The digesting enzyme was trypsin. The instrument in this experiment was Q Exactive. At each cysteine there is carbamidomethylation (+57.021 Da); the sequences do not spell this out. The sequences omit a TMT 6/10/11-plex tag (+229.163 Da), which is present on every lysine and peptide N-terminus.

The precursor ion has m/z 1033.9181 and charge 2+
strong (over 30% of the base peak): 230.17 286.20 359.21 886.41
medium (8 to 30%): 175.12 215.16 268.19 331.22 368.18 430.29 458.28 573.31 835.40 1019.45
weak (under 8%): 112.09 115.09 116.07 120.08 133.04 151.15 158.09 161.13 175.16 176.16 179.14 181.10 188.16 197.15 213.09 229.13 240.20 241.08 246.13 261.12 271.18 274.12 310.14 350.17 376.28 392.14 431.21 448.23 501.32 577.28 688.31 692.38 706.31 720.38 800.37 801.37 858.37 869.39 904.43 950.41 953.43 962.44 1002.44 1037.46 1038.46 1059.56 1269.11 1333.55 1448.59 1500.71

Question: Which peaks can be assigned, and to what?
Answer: 886.41 -> y7-CH4SO, 230.17 -> tag ion, 359.21 -> b1, 573.31 -> b3, 175.12 -> y1, 1019.45 -> b7-H3PO4, 331.22 -> a1, 458.28 -> b2, 835.40 -> b5, 430.29 -> a2, 448.23 -> y3, 158.09 -> y1-NH3, 577.28 -> y4, 692.38 -> a4, 950.41 -> y7, 720.38 -> b4, 271.18 -> y2-NH3, 120.08 -> imm(F), 431.21 -> y3-NH3, 688.31 -> y5-H2O, 133.04 -> imm(C(cam)), 112.09 -> imm(R-NH3), 706.31 -> y5, 904.43 -> b6-H3PO4

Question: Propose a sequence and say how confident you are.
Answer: EVDFDS[+79.9663]DPM[+15.9949]EECLR
Estimated confidence: 99%
Other candidates: n/a

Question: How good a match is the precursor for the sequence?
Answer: Calculated m/z: 1033.9179; error: +0.2 ppm.

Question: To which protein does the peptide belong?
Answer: RNA exonuclease 1 homolog (REXO1, Q8N1G1), residues 605 to 618.

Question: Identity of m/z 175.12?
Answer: The peak at m/z 175.12 is y1: the last residue (R), charge 1+.

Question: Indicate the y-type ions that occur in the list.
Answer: y1, y3, y4, y5 and y7.